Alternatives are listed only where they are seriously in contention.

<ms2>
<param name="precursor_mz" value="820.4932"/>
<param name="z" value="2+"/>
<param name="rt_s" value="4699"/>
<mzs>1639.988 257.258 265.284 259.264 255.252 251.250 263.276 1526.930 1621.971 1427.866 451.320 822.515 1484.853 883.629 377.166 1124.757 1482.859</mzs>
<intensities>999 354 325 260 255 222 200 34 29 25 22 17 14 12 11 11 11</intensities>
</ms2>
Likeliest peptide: [Acetyl]-AVSESQLK[TMTpro]K[TMTpro]
ID confidence: 90%
Modified residues: acetylation on the N-terminus, a TMTpro tag on K8 and a TMTpro tag on K9
Chemical formula: C60[13C]14H128N14[15N]4O22
Explained intensity: 39%
Bonds covered: 5 of 8
Precursor neutral mass: 1638.972 Da
Fragment ions:
  451.320 y1
  883.629 y2
  1124.757 y4
  1427.866 y7
  1526.930 y8
  1639.988 precursor

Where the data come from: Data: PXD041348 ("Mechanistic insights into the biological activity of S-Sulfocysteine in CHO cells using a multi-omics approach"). The biological source of the sample is Cricetulus griseus. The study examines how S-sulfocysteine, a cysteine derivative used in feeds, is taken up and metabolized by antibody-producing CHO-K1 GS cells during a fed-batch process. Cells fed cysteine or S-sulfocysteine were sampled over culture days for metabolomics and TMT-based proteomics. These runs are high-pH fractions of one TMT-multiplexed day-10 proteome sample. Experimental condition: run type: fraction series; strain: CHO-K1 GS; material: cells; extract: tryptic peptides, high pH reversed-phase fraction; fraction: fraction 3. Digestion was done with trypsin. Mass spectrometer used: timsTOF Pro.